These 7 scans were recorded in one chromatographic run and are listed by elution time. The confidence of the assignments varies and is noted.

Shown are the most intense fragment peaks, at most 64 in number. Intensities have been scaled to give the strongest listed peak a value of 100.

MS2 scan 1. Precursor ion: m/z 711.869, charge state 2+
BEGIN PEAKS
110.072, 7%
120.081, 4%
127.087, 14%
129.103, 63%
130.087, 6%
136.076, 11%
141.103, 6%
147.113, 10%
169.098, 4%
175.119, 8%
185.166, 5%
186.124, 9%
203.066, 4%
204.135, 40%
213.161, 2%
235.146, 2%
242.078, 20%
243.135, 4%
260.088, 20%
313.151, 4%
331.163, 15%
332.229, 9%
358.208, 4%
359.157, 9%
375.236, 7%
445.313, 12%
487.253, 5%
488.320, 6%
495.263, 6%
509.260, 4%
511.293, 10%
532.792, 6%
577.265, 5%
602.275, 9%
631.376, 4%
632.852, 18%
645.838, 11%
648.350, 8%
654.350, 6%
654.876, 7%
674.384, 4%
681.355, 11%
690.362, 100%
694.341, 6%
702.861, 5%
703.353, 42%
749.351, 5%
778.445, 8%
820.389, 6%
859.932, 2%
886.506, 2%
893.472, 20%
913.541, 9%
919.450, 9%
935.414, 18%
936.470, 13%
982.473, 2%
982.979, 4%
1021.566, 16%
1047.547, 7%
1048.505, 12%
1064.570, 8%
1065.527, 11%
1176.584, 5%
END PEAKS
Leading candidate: DSGVKDFADLK(+43.01)GK
Confidence in the match: high
Fragment matches:
BEGIN PEAKS
110.072, 7% "?"
120.081, 4% "F immonium"
127.087, 14% "?"
129.103, 63% "y1-18"
130.087, 6% "y1-17"
136.076, 11% "?"
141.103, 6% "?"
147.113, 10% "y1"
169.098, 4% "?"
175.119, 8% "?"
185.166, 5% "?"
186.124, 9% "y2-18"
203.066, 4% "b2"
204.135, 40% "y2"
213.161, 2% "?"
235.146, 2% "?"
242.078, 20% "b3-18"
243.135, 4% "?"
260.088, 20% "b3"
313.151, 4% "?"
331.163, 15% "a4"
332.229, 9% "?"
358.208, 4% "y3-17"
359.157, 9% "b4"
375.236, 7% "y3"
445.313, 12% "?"
487.253, 5% "b5"
488.320, 6% "y4"
495.263, 6% "?"
509.260, 4% "?"
511.293, 10% "?"
532.792, 6% "y9^2"
577.265, 5% "?"
602.275, 9% "b6"
631.376, 4% "?"
632.852, 18% "?"
645.838, 11% "y12-17^2"
648.350, 8% "?"
654.350, 6% "y12^2"
654.876, 7% "?"
674.384, 4% "y6"
681.355, 11% "?"
690.362, 100% "?"
694.341, 6% "?"
702.861, 5% "precursor-18^2"
703.353, 42% "precursor-17^2"
749.351, 5% "b7"
778.445, 8% "?"
820.389, 6% "b8"
859.932, 2% "?"
886.506, 2% "?"
893.472, 20% "?"
913.541, 9% "?"
919.450, 9% "y8-17"
935.414, 18% "b9"
936.470, 13% "?"
982.473, 2% "?"
982.979, 4% "?"
1021.566, 16% "?"
1047.547, 7% "y9-17"
1048.505, 12% "b10"
1064.570, 8% "y9"
1065.527, 11% "?"
1176.584, 5% "?"
END PEAKS

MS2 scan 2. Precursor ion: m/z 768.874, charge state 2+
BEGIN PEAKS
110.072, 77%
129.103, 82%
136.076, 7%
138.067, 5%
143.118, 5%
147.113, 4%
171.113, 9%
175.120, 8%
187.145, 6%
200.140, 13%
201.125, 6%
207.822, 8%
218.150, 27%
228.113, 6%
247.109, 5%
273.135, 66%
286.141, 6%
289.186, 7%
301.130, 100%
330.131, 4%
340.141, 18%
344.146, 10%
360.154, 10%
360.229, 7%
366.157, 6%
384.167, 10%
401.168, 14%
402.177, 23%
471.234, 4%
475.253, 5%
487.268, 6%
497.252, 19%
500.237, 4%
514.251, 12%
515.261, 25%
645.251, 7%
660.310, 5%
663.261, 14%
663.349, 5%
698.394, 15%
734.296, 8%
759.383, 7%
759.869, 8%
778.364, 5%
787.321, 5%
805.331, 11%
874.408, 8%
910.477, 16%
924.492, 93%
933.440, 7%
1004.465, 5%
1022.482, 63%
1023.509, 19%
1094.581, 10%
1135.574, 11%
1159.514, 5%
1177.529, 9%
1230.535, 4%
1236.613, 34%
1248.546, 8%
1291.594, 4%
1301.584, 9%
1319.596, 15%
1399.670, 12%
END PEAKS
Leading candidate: no confident match

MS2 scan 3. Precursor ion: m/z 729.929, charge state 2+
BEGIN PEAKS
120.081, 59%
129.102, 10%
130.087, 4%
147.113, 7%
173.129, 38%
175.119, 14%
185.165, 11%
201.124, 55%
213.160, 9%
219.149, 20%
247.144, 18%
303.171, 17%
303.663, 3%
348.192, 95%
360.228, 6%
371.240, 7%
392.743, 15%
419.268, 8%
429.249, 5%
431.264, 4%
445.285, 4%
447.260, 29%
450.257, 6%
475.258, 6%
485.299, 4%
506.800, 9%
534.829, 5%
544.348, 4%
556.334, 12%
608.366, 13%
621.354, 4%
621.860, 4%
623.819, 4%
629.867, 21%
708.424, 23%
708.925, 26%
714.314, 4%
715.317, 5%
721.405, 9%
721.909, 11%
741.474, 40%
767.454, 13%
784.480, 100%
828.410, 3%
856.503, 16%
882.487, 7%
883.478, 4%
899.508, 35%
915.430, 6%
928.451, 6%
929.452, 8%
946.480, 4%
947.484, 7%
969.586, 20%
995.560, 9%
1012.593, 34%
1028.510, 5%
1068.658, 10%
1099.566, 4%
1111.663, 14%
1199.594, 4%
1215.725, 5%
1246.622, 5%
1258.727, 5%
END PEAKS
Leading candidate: SLFVIDPNKK(+43.01)VR
Confidence in the match: moderate
Close rivals: SLFVIDPNK(+43.01)KVR (very low)
Fragment matches (top candidate):
BEGIN PEAKS
120.081, 59% "F immonium"
129.102, 10% "?"
130.087, 4% "?"
147.113, 7% "?"
173.129, 38% "a2"
175.119, 14% "y1"
185.165, 11% "VI-28 internal"
201.124, 55% "b2"
213.160, 9% "VI internal"
219.149, 20% "FV-28 internal"
247.144, 18% "FV internal"
303.171, 17% "?"
303.663, 3% "?"
348.192, 95% "b3"
360.228, 6% "LFV internal"
371.240, 7% "?"
392.743, 15% "y6^2"
419.268, 8% "a4"
429.249, 5% "b4-18"
431.264, 4% "?"
445.285, 4% "y3"
447.260, 29% "b4"
450.257, 6% "y7^2"
475.258, 6% "FVID internal"
485.299, 4% "?"
506.800, 9% "y8^2"
534.829, 5% "?"
544.348, 4% "?"
556.334, 12% "y9^2"
608.366, 13% "?"
621.354, 4% "y10-17^2"
621.860, 4% "y10-17^2+i"
623.819, 4% "?"
629.867, 21% "y10^2"
708.424, 23% "?"
708.925, 26% "?"
714.314, 4% "?"
715.317, 5% "?"
721.405, 9% "precursor-17^2"
721.909, 11% "precursor-17^2+i"
741.474, 40% "?"
767.454, 13% "y6-17"
784.480, 100% "y6"
828.410, 3% "?"
856.503, 16% "?"
882.487, 7% "y7-17"
883.478, 4% "?"
899.508, 35% "y7"
915.430, 6% "?"
928.451, 6% "?"
929.452, 8% "?"
946.480, 4% "?"
947.484, 7% "?"
969.586, 20% "?"
995.560, 9% "y8-17"
1012.593, 34% "y8"
1028.510, 5% "?"
1068.658, 10% "?"
1099.566, 4% "?"
1111.663, 14% "y9"
1199.594, 4% "?"
1215.725, 5% "?"
1246.622, 5% "?"
1258.727, 5% "y10"
END PEAKS

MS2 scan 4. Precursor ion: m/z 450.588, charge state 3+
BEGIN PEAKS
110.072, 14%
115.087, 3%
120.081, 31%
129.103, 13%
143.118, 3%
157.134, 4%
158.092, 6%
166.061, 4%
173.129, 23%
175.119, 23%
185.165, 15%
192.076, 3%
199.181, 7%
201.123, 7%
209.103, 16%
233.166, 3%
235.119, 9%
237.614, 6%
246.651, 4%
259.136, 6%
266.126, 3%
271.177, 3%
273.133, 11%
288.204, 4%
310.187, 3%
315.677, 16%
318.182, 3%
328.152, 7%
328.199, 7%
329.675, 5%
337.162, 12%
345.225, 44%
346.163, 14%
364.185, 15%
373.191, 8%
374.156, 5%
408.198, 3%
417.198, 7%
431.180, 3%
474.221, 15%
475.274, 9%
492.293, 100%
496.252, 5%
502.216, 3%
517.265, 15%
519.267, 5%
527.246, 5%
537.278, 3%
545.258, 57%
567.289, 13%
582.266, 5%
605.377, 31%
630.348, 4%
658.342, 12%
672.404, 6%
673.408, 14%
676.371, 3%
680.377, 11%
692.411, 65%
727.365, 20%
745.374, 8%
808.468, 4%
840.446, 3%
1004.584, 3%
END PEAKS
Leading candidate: unidentified

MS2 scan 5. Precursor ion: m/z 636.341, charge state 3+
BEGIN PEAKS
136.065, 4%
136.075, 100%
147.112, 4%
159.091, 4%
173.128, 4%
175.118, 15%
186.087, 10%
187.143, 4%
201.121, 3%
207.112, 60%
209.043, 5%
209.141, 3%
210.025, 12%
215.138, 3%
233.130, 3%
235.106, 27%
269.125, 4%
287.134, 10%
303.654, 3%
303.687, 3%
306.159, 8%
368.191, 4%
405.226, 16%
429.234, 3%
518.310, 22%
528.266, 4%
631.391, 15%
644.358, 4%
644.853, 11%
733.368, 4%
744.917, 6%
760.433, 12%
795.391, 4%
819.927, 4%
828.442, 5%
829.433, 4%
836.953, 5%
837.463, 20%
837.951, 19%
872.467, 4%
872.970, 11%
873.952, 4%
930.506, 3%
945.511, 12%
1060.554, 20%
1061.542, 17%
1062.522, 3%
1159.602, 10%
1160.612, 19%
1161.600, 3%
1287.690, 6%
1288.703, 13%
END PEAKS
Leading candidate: no reliable match

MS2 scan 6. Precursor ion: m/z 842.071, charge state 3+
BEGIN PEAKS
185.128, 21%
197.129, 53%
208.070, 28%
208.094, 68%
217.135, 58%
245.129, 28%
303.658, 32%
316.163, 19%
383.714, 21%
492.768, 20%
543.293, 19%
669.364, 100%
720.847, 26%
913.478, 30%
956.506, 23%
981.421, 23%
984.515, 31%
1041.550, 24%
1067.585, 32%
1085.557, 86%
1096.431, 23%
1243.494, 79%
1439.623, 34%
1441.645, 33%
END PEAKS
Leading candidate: NLREGVPFATPVFDGATEE(+14.02)EM(+15.99)GK
Confidence in the match: very low
Close rivals: NLREGVPFATPVFDGATEEE(+14.02)M(+15.99)GK (very low); NLREGVPFATPVFDGATE(+14.02)EEM(+15.99)GK (very low)
Fragment matches (top candidate):
BEGIN PEAKS
185.128, 21% "?"
197.129, 53% "VP internal"
208.070, 28% "?"
208.094, 68% "?"
217.135, 58% "?"
245.129, 28% "?"
303.658, 32% "?"
316.163, 19% "PFA internal"
383.714, 21% "b7^2"
492.768, 20% "b9^2"
543.293, 19% "b10^2"
669.364, 100% "b6"
720.847, 26% "?"
913.478, 30% "b8"
956.506, 23% "?"
981.421, 23% "y9"
984.515, 31% "b9"
1041.550, 24% "?"
1067.585, 32% "?"
1085.557, 86% "b10"
1096.431, 23% "y10"
1243.494, 79% "y11"
1439.623, 34% "y13"
1441.645, 33% "?"
END PEAKS

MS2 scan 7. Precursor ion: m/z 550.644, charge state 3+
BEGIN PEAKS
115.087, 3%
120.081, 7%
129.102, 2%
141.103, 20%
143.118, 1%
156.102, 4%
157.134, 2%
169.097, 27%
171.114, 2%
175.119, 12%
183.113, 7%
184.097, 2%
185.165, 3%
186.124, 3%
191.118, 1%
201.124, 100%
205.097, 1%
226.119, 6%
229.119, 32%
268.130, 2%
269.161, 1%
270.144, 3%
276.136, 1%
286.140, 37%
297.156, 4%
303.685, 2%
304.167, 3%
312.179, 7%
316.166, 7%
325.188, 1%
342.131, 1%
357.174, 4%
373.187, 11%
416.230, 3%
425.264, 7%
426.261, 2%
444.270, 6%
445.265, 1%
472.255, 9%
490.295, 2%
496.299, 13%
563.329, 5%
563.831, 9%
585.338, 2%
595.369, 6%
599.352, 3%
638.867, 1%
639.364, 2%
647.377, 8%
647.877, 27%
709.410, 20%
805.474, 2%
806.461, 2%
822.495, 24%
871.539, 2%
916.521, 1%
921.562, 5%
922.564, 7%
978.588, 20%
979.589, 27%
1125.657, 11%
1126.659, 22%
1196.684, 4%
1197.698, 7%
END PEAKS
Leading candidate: unknown

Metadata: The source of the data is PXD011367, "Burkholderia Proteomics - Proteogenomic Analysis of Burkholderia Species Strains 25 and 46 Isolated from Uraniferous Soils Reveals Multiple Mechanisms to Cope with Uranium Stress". Organism of origin: Burkholderia sp. H5.7(2011). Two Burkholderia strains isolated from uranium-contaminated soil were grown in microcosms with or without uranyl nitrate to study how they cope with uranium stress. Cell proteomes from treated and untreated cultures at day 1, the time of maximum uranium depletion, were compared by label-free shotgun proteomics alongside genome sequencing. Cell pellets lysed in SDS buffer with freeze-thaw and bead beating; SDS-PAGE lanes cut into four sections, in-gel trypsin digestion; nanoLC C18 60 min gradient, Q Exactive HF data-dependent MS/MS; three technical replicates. Sample conditions: strain: SRS-46; genome: SAMN08567954; material: cells; treatment: untreated (no uranium); dose: 0 µM uranium; time: 1 day; medium: 4 M medium with 0.04% yeast extract. Peptides were produced with trypsin as the protease.